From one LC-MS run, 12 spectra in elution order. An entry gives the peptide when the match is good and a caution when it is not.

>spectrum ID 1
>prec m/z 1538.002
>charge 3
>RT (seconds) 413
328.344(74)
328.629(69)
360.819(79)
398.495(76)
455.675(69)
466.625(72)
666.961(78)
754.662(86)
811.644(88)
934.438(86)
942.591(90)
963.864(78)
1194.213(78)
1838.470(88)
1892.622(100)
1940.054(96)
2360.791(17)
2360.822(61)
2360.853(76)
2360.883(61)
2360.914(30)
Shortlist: no reliable match
Observed mass: 4610.984 Da

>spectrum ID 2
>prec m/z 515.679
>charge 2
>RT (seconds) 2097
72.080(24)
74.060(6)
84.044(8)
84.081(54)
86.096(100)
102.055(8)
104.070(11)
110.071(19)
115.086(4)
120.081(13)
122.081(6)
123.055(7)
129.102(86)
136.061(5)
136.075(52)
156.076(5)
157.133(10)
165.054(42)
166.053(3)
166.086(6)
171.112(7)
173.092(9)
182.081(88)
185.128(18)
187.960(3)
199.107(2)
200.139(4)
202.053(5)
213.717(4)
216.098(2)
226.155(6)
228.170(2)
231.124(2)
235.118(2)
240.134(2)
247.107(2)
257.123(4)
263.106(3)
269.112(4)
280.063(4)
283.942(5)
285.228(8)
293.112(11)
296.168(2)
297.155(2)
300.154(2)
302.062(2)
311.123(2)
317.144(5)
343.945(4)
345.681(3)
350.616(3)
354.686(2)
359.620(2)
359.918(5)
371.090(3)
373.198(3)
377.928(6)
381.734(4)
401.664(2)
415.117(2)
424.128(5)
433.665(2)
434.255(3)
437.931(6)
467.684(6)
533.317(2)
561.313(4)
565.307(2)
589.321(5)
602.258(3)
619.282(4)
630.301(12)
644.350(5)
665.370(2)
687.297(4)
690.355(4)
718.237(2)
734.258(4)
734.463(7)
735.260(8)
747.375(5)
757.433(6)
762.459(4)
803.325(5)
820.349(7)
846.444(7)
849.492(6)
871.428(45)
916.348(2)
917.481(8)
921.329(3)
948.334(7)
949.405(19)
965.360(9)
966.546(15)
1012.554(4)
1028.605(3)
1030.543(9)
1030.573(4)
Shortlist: unidentified
Observed mass: 1029.343 Da

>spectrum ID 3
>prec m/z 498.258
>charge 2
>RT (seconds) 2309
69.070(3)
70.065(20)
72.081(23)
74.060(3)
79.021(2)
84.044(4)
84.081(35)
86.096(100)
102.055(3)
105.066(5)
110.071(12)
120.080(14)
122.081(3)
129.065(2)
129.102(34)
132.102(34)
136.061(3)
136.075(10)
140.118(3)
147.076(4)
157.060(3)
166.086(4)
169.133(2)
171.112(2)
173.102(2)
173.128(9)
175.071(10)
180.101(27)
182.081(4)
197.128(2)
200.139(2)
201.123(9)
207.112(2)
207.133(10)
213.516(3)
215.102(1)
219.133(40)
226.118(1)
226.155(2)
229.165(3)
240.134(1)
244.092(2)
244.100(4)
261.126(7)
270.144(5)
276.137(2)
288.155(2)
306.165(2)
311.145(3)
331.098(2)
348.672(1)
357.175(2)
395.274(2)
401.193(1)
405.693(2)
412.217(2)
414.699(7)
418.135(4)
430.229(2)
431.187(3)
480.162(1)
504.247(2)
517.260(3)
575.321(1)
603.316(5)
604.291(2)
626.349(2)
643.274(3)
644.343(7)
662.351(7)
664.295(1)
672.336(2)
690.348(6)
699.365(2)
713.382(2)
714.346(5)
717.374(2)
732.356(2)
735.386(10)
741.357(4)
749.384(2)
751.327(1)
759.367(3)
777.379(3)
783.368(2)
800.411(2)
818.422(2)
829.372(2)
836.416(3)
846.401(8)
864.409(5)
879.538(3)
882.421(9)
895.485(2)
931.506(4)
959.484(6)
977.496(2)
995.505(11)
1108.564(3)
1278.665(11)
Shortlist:
1. IM[+15.9949]KDVSSSL [0.99]
Observed mass: 994.501 Da | Residues the ladder does not order: K3-D4
Peak assignments: immonium V 72.081, immonium K-NH3 84.081, immonium L/I 86.096, y1+ 132.102, SS-CO internal 147.076, SS-H2O internal 157.060, SS internal 175.071, b2-CH4SO+ 197.128, y2-H2O+ 201.123, DV internal 215.102, y2+ 219.133, b2+ 261.126, M[+15.9949]K internal 276.137, y3-H2O+ 288.155, y3+ 306.165, KDVS internal 430.229, b4+ 504.247, a5+ 575.321, b5+ 603.316, b6-CH4SO+ 626.349, a6+ 662.351, b6-H2O+ 672.336, b6+ 690.348, b7-CH4SO+ 713.382, y7-H2O+ 717.374, y7+ 735.386, a7+ 749.384, b7-H2O+ 759.367, b7+ 777.379, b8-CH4SO+ 800.411, y8-CH4SO+ 818.422, a8+ 836.416, b8-H2O+ 846.401, b8+ 864.409, y8+ 882.421, precursor+ 995.505

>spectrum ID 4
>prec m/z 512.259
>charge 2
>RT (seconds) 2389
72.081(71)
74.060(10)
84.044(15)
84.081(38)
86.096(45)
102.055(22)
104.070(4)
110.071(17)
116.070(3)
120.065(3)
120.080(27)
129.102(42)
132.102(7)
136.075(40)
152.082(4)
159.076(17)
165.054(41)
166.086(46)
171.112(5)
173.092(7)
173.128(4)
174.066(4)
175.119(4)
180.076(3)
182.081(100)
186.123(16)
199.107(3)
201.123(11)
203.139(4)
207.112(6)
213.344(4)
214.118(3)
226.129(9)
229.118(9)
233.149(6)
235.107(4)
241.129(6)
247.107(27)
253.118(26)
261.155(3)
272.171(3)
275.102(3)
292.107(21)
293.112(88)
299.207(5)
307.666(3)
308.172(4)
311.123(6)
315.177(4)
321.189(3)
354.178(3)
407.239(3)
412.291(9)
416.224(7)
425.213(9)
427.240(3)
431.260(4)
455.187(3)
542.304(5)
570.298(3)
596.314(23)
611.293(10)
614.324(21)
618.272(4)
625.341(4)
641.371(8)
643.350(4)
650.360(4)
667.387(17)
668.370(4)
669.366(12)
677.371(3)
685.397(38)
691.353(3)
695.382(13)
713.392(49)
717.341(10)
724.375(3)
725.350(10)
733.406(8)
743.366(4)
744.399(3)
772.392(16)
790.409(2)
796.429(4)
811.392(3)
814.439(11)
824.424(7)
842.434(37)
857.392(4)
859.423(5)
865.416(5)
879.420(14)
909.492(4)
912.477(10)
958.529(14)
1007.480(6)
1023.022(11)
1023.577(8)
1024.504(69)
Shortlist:
1. GTRTPTVEY [0.95]
Observed mass: 1022.503 Da | Residues the ladder does not order: G1-T2, P5-T6
Peak assignments: immonium V 72.081, immonium T 74.060, immonium E-H2O 84.044, immonium E 102.055, immonium Y 136.075, b2+ 159.076, y1+ 182.081, y2-H2O+ 293.112, b6++ 307.666, y2+ 311.123, b3+ 315.177, b4+ 416.224, b6-H2O+ 596.314, b6+ 614.324, a7+ 685.397, b7-H2O+ 695.382, b7+ 713.392, a8+ 814.439, b8-H2O+ 824.424, b8+ 842.434

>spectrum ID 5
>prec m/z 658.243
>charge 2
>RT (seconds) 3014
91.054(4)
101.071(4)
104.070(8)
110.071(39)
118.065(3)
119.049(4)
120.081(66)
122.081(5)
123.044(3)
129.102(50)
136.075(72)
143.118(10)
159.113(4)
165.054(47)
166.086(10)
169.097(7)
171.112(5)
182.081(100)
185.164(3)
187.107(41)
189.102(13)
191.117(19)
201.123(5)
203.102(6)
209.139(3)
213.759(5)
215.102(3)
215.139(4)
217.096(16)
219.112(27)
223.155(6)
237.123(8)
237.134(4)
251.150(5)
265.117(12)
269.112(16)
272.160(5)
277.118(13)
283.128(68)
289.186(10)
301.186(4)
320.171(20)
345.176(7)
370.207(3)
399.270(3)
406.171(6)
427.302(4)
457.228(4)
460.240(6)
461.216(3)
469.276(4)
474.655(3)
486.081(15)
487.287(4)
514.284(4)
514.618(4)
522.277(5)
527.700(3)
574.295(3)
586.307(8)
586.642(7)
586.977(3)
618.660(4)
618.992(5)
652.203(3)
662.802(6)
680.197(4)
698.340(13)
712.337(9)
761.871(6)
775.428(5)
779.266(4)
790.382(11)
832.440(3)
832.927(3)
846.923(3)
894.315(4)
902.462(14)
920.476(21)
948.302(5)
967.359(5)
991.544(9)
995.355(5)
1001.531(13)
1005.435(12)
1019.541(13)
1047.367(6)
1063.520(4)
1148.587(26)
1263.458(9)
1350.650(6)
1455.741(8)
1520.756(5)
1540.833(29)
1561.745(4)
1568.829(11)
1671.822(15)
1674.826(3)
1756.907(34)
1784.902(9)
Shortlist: no peptide assigned
Observed mass: 1314.471 Da

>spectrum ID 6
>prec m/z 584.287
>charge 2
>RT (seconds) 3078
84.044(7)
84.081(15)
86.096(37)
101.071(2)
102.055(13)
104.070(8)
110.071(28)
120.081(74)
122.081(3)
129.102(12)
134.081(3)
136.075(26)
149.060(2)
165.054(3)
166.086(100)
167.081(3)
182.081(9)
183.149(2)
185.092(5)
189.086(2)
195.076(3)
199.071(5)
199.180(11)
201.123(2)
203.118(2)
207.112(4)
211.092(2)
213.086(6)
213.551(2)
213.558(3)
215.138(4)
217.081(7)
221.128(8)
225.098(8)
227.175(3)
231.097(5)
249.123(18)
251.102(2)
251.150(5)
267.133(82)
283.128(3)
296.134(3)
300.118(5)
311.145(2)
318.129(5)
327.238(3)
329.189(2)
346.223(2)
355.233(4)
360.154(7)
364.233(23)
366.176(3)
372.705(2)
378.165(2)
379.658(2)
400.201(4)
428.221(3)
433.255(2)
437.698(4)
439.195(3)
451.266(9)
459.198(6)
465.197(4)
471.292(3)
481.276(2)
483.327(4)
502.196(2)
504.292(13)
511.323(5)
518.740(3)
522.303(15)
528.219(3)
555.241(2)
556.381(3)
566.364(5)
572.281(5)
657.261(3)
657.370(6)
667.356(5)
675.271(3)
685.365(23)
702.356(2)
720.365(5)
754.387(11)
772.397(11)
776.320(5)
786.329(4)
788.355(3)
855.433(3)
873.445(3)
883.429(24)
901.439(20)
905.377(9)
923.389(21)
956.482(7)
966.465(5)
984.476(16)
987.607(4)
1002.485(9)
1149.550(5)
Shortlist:
1. ILHSAYSETF [0.99]
Observed mass: 1166.559 Da | Residues the ladder does not order: none
Peak assignments: immonium E-H2O 84.044, immonium L/I 86.096, immonium E 102.055, immonium H 110.071, immonium F 120.081, immonium Y 136.075, y1+ 166.086, SE-CO internal 189.086, SE-H2O internal 199.071, a2+ 199.180, ET-H2O internal 213.086, SE internal 217.081, HS internal 225.098, b2+ 227.175, ET internal 231.097, y2-H2O+ 249.123, YS internal 251.102, LH internal 251.150, y2+ 267.133, HSA internal 296.134, SET-H2O internal 300.118, SET internal 318.129, b3-H2O+ 346.223, b3+ 364.233, y3-H2O+ 378.165, b4-H2O+ 433.255, b4+ 451.266, HSAY internal 459.198, y4-H2O+ 465.197, b5-H2O+ 504.292, y9-H2O++ 518.740, b5+ 522.303, a6+ 657.370, b6-H2O+ 667.356, b6+ 685.365, b7-H2O+ 754.387, b7+ 772.397, y7-H2O+ 786.329, a8+ 873.445, b8-H2O+ 883.429, b8+ 901.439, y8-H2O+ 923.389, b9-H2O+ 984.476, b9+ 1002.485

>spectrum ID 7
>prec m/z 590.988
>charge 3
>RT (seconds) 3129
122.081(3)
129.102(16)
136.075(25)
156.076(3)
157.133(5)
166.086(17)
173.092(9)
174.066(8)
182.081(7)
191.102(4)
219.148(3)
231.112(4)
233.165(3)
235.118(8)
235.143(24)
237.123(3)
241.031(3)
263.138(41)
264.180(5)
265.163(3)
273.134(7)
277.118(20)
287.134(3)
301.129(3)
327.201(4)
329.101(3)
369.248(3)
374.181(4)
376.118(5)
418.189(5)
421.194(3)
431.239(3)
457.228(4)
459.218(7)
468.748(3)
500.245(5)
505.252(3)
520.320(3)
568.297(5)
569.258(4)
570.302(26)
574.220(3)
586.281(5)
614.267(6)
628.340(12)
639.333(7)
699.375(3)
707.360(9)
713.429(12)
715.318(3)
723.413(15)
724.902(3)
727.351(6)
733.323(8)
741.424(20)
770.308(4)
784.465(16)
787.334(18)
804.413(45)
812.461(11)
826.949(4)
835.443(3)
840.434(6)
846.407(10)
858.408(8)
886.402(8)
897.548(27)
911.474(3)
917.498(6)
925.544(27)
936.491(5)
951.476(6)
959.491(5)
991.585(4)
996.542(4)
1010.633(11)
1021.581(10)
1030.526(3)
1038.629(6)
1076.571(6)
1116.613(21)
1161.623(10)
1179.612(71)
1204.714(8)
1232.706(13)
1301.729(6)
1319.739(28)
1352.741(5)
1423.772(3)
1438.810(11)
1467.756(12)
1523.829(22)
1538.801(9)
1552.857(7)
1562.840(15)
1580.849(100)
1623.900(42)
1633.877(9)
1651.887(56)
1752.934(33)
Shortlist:
1. IDREKIAVIGHSFGGAT [0.90]
Observed mass: 1769.942 Da | Residues the ladder does not order: I1-V8, G10-H11, F13-G14
Peak assignments: y2-H2O+ 173.092, y2+ 191.102, y4-H2O+ 287.134, y8-H2O+ 715.318, b13-H2O++ 724.902, y8+ 733.323, y9+ 846.407, a8+ 897.548, b8+ 925.544, a9+ 1010.633, b9+ 1038.629, a11+ 1204.714, b11+ 1232.706, b12-H2O+ 1301.729, b12+ 1319.739, b14+ 1523.829, a15+ 1552.857, b15-H2O+ 1562.840, b15+ 1580.849, a16+ 1623.900, b16-H2O+ 1633.877, b16+ 1651.887
Likely co-fragmented peptide: YVIPHPVHAF (2+, m/z 590.32): y1+ 166.086, y2+ 237.123, b2+ 263.138, y3+ 374.181, y5+ 570.302, y6+ 707.360, y7+ 804.413, y8+ 917.498

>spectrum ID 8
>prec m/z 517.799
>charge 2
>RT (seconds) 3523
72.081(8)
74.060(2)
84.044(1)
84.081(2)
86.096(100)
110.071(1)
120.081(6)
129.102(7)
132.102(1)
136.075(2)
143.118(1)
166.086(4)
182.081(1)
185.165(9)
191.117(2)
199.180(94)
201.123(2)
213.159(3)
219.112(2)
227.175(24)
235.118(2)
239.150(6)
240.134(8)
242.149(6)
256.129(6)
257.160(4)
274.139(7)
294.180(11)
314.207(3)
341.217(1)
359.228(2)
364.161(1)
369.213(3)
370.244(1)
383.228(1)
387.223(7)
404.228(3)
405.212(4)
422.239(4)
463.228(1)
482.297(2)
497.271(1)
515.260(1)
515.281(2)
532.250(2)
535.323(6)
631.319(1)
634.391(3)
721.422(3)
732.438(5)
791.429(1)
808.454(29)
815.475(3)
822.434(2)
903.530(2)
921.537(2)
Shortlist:
1. ISEAVIQKF [0.95]
Observed mass: 1033.583 Da | Residues the ladder does not order: I1-S2, E3-A4
Peak assignments: immonium V 72.081, immonium E-H2O 84.044, immonium K-NH3 84.081, immonium L/I 86.096, immonium F 120.081, y1+ 166.086, b2+ 201.123, y2+ 294.180, VIQ internal 341.217, IQK internal 370.244, y3-H2O+ 404.228, y3-NH3+ 405.212, y3+ 422.239, y4+ 535.323, y5+ 634.391

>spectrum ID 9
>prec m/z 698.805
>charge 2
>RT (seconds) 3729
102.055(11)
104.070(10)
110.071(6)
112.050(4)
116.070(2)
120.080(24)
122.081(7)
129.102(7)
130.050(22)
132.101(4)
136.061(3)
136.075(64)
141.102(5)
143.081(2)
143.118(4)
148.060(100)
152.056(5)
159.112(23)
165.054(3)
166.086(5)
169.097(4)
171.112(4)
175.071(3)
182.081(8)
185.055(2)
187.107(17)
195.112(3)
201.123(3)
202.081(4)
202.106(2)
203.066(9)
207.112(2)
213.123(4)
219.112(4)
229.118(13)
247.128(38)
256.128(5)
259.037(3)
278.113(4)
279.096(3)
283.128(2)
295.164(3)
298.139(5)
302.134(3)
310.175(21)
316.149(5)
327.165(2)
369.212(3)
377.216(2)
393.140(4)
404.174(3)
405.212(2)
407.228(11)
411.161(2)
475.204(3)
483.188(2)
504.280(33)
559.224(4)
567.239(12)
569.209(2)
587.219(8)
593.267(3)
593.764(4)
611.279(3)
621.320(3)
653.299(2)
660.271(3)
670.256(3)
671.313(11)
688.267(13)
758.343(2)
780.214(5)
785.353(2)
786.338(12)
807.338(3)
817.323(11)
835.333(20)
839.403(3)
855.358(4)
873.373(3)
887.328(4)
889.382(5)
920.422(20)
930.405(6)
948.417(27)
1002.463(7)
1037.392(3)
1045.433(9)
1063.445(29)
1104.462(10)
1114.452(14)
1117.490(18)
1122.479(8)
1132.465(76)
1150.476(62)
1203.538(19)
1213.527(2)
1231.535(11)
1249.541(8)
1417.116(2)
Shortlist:
1. GGYDGHTFLDSVE [0.99]
Observed mass: 1395.595 Da | Residues the ladder does not order: G1-Y3, G5-H6
Peak assignments: immonium E 102.055, immonium H 110.071, immonium F 120.080, y1-H2O+ 130.050, immonium Y 136.075, y1+ 148.060, SV-CO internal 159.112, SV-H2O internal 169.097, DS-CO internal 175.071, DS-H2O internal 185.055, SV internal 187.107, DS internal 203.066, y2-H2O+ 229.118, y2+ 247.128, b3+ 278.113, YD internal 279.096, DSV internal 302.134, y3-H2O+ 316.149, b4+ 393.140, DGHT internal 411.161, a6+ 559.224, b6-H2O+ 569.209, b6+ 587.219, a7+ 660.271, b7-H2O+ 670.256, b7+ 688.267, a8+ 807.338, b8-H2O+ 817.323, b8+ 835.333, a9+ 920.422, b9-H2O+ 930.405, b9+ 948.417, b10-H2O+ 1045.433, b10+ 1063.445, a11+ 1122.479, b11-H2O+ 1132.465, b11+ 1150.476, b12-H2O+ 1231.535, b12+ 1249.541

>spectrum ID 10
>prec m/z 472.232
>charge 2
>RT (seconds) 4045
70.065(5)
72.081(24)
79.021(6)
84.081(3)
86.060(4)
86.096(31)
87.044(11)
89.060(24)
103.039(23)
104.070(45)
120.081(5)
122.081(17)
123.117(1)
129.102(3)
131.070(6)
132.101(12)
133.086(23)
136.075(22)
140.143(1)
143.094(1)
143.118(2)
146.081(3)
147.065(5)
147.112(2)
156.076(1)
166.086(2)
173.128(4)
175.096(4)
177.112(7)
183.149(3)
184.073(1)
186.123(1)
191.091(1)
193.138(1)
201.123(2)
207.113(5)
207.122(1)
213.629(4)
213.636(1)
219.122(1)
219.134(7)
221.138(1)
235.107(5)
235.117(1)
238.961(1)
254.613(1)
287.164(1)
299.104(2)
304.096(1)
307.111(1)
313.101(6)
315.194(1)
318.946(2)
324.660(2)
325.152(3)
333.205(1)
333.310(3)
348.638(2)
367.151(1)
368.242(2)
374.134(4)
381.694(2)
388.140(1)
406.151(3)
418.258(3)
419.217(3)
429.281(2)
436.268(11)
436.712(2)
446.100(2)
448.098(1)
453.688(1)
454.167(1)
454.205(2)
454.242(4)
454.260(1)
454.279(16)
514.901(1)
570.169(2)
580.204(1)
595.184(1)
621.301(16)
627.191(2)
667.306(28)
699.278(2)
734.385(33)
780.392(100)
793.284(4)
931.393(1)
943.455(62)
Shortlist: not identified
Observed mass: 942.449 Da

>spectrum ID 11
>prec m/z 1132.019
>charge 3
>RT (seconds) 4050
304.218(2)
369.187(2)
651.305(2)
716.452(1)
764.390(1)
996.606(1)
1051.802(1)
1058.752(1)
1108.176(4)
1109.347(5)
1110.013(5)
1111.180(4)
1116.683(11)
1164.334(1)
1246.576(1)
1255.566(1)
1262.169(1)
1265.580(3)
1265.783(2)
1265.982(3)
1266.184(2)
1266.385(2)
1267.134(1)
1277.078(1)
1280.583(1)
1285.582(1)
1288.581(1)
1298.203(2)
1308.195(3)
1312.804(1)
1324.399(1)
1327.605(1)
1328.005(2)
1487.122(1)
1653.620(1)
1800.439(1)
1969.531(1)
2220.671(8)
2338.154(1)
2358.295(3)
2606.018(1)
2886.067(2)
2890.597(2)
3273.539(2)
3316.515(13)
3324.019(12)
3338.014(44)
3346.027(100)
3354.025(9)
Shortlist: no reliable match
Observed mass: 3393.035 Da

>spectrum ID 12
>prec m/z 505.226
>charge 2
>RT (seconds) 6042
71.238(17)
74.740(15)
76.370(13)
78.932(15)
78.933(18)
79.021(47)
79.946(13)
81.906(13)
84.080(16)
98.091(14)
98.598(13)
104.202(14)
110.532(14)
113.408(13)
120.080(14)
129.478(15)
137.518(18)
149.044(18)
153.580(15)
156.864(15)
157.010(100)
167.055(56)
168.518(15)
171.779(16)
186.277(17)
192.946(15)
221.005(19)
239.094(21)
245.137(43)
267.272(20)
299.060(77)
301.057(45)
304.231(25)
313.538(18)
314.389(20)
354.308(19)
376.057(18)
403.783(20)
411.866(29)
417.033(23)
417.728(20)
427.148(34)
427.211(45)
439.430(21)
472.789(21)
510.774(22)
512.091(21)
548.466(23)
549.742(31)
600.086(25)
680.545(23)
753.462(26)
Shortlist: no peptide assigned
Observed mass: 1008.437 Da

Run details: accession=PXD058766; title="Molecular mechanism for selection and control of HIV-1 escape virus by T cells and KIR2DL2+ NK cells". The study's record names Homo sapiens and Human immunodeficiency virus 1. Recorded for this sample: strain: CD4.221-C*12:02; material: B lymphoblastoid cells; treatment: HIV-1 NL4-3 infection; genotype: virus wild type; time: 3 days post infection; extract: HLA class I peptides (W6/32 immunoprecipitation); fraction: odd fraction pool. Undigested sample; no protease applied. MS/MS acquired on Q Exactive HF.